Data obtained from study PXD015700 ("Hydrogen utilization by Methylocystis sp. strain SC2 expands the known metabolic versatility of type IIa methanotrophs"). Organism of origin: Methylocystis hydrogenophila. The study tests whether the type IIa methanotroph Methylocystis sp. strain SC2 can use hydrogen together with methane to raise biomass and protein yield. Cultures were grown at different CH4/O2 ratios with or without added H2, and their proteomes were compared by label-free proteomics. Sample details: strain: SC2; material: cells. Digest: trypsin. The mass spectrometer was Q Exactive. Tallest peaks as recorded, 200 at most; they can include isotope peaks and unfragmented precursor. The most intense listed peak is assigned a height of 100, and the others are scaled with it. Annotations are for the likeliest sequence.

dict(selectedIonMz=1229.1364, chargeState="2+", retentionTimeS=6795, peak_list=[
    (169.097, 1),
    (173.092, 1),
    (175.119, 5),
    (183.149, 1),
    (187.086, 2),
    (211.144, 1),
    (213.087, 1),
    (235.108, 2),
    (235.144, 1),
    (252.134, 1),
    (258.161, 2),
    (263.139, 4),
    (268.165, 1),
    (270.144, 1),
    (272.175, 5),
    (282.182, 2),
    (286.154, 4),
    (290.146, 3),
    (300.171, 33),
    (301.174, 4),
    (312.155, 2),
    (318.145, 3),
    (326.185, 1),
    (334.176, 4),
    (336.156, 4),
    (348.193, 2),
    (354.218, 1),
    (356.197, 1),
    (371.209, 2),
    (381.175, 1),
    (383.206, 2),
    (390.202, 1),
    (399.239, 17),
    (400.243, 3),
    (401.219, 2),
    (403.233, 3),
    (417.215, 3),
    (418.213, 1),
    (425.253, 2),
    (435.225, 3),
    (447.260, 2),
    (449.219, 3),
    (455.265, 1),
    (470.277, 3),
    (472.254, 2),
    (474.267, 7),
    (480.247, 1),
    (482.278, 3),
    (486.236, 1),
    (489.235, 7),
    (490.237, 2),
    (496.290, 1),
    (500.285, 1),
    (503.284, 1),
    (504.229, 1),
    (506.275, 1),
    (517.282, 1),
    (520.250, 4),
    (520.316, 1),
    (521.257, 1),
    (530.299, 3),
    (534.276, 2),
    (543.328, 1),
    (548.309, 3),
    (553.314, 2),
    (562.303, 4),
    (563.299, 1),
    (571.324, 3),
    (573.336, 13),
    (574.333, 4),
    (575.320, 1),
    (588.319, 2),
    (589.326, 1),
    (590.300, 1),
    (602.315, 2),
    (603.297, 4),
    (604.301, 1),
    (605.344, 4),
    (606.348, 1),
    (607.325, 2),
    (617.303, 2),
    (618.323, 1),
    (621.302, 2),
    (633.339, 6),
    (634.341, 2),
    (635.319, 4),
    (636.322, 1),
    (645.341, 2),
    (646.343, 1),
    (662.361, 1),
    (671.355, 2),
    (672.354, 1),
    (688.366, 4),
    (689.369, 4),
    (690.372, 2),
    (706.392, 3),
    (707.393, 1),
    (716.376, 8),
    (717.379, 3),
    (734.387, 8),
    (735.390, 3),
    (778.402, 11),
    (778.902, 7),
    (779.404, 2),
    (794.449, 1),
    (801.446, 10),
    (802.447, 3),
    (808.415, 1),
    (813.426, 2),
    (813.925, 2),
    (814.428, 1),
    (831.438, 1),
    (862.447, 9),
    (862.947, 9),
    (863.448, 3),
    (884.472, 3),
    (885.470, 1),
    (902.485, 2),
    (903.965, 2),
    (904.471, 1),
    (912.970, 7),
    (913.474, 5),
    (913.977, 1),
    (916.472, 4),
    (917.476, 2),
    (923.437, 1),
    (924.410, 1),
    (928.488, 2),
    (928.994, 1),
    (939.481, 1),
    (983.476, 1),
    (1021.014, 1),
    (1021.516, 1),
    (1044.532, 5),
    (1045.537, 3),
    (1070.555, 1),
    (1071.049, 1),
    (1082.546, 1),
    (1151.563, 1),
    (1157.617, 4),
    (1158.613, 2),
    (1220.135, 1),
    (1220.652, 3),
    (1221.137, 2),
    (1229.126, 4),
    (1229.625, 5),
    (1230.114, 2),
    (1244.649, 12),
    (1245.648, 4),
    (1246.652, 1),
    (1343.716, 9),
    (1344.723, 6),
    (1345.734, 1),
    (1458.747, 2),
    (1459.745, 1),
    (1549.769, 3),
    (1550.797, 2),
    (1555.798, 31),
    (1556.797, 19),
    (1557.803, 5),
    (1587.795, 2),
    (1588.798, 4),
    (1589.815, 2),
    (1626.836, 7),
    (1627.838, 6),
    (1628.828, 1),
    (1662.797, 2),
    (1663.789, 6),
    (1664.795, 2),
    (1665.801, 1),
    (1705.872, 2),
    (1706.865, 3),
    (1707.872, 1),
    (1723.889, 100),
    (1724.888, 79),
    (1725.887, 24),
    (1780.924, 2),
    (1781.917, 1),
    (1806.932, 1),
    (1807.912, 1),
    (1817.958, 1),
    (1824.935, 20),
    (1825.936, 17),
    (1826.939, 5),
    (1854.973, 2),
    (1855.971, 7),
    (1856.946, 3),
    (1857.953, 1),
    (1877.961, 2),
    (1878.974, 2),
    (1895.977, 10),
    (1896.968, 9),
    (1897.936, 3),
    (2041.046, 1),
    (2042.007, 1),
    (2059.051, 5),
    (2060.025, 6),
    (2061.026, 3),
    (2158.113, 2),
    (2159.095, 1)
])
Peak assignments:
ion	m/z
y1+ +R	175.119
y2+ +D	290.146
y3+ +I	403.233
y4+ +A	474.267
y5+ +V	573.336
y6+ +D	688.366
y7+ +L	801.446
y8+ +D	916.472
y9+ +Q	1044.532
y10+ +L	1157.617
y11+ +S	1244.649
y12+ +V	1343.716
y13+ +D	1458.747
y14+ +P	1555.798
y14++	778.402
y15+ +A	1626.836
y15++	813.925
y16+ +P	1723.889
y16++	862.447
y17+ +T	1824.935
y17++	912.970
y18+ +A	1895.977
y19+ +Y	2059.051
y20+ +V	2158.113
b2+ +LW	300.171
b3+ +V	399.239
b4+ +Y	562.303
b5+ +A	633.339
b6+ +T	734.387
b7+ +P	831.438
b8+ +A	902.485
y16-H2O+	1705.872
y16-NH3+	1706.865
y17-H2O+	1806.932
y17-NH3+	1807.912
y17-H2O++	903.965
y18-H2O+	1877.961
y18-H2O++	939.481
y19-NH3+	2042.007
y19-H2O++	1021.014
y20-H2O++	1070.555
b6-H2O+	716.376
b7-H2O+	813.426
b8-H2O+	884.472
a2+	272.175
a5+	605.344
a6+	706.392
parent-H2O++	1220.135
int PA	169.097
int AT	173.092
int PD	213.087
int YA	235.108
int VY-CO	235.144
int ATP-H2O	252.134
int WV-CO	258.161
int VY	263.139
int ATP	270.144
int WV	286.154
int PDV	312.155
int YAT-H2O	318.145
int VYA	334.176
int YAT	336.156
int PAPD	381.175
int VYAT	435.225
int WVY	449.219
int PAPDV	480.247
b2+ iso1	301.174
b3+ iso1	400.243
a5+ iso1	606.348
b5+ iso1	634.341
y6+ iso1	689.369
y6+ iso2	690.372
a6+ iso1	707.393
b6-H2O+ iso1	717.379
b6+ iso1	735.390
y14++ iso1	778.902
y14++ iso2	779.404
y7+ iso1	802.447
y15++ iso1	814.428
y16++ iso1	862.947
y16++ iso2	863.448
b8-H2O+ iso1	885.470
y17-H2O++ iso1	904.471
y17++ iso1	913.474
y17++ iso2	913.977
y8+ iso1	917.476
y19-H2O++ iso1	1021.516
y9+ iso1	1045.537
y20-H2O++ iso1	1071.049
y10+ iso1	1158.613
y11+ iso1	1245.648
y11+ iso2	1246.652
y12+ iso1	1344.723
y12+ iso2	1345.734
y13+ iso1	1459.745
y14+ iso1	1556.797
y14+ iso2	1557.803
y15+ iso1	1627.838
y15+ iso2	1628.828
y16-NH3+ iso1	1707.872
y16+ iso1	1724.888
y16+ iso2	1725.887
y17+ iso1	1825.936
y17+ iso2	1826.939
y18-H2O+ iso1	1878.974
y18+ iso1	1896.968
Leading candidate: LWVYATPAPDVSLQDLDVAIDR
Reliability: confident, 99%
Calculated mass: 2456.2587 Da
Error: -0.2 ppm
Explained intensity: 79%
Backbone bonds with an ion: 20 of 21
Observed mass: 2456.258 Da
Order not fixed by the main ion series: L1-W2